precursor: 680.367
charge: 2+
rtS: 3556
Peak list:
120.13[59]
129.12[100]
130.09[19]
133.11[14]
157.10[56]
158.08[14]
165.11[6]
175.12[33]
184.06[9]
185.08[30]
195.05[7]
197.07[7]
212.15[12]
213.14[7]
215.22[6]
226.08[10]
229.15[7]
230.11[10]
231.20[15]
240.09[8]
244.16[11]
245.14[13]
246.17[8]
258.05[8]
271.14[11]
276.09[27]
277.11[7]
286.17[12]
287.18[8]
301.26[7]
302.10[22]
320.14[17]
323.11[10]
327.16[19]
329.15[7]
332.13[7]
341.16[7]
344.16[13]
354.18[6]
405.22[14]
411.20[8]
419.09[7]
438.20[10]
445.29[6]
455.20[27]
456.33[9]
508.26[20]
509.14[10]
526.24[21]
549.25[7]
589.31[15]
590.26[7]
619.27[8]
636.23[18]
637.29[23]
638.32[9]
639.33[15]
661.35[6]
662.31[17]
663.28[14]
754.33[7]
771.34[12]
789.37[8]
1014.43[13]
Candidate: ALFKEPNDKALN, 99%
Mods: none
Molecular formula: C61H98N16O19
Monoisotopic mass: 1358.7194 Da
Backbone bonds with an ion: 5 of 11
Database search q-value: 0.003
Protein match: Glutamate/aspartate import solute-binding protein (gltI, P37902)
Residues whose order the peaks leave open: A1-L2, K4-E5, P6-D8, K9-L11
Peak identities: 133.11 is y1, 445.29 is y4, 771.34 is y7, 185.08 is b2, 332.13 is b3, 589.31 is b5, 229.15 is y2-NH3, 754.33 is y7-NH3, 157.10 is a2, 120.13 is imm(F), 590.26 is b5+i

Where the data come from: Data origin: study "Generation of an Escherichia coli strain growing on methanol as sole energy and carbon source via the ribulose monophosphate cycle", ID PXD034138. Species: Escherichia coli. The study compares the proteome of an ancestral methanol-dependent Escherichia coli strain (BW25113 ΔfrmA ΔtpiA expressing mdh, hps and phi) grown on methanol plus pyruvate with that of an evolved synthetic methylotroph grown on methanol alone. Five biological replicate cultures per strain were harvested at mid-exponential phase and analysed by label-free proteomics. The proteins had been digested by trypsin. The measurements were made on Orbitrap Fusion Lumos. Fragment m/z values are accurate only to about 0.5.